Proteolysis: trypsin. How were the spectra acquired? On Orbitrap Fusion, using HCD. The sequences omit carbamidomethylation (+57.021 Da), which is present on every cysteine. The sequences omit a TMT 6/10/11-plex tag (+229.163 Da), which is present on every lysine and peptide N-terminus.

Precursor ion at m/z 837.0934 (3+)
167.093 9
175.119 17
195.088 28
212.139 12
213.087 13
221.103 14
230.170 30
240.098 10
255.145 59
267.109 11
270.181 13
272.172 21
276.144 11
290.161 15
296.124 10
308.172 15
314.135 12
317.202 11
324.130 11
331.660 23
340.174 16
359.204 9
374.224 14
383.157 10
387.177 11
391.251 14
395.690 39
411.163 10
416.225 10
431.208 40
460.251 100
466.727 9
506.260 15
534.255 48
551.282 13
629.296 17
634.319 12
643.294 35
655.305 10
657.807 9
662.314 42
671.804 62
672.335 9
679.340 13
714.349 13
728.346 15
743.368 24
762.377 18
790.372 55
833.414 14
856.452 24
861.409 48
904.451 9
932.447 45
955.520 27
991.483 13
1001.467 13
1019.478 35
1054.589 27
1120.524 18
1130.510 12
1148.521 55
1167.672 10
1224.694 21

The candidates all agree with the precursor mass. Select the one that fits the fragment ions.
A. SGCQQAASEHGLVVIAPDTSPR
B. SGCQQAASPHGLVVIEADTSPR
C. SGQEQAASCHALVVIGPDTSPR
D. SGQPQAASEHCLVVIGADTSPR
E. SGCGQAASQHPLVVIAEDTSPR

Candidate A: SGCQQAASEHGLVVIAPDTSPR.

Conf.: 99%
Peak annotations:
mz,ion
167.093,HG-CO internal
175.119,y1
195.088,HG internal
213.087,PD internal
230.170,tag ion
255.145,y2-NH3
267.109,EH internal
270.181,GLV internal
272.172,y2
296.124,PDT-H2O internal
308.172,HGL internal
314.135,PDT internal
317.202,b1
324.130,EHG internal
359.204,y3
374.224,b2
411.163,SEHG internal
460.251,y4
506.260,a3
534.255,b3
634.319,a4
643.294,b10++
655.305,y6-NH3
662.314,b4
671.804,b11++
672.335,y6
728.346,b12++
743.368,y7
762.377,a5
790.372,b5
833.414,a6
856.452,y8
861.409,b6
904.451,a7
932.447,b7
955.520,y9
991.483,a8
1001.467,b8-H2O
1019.478,b8
1054.589,y10
1120.524,a9
1130.510,b9-H2O
1148.521,b9
1167.672,y11
1224.694,y12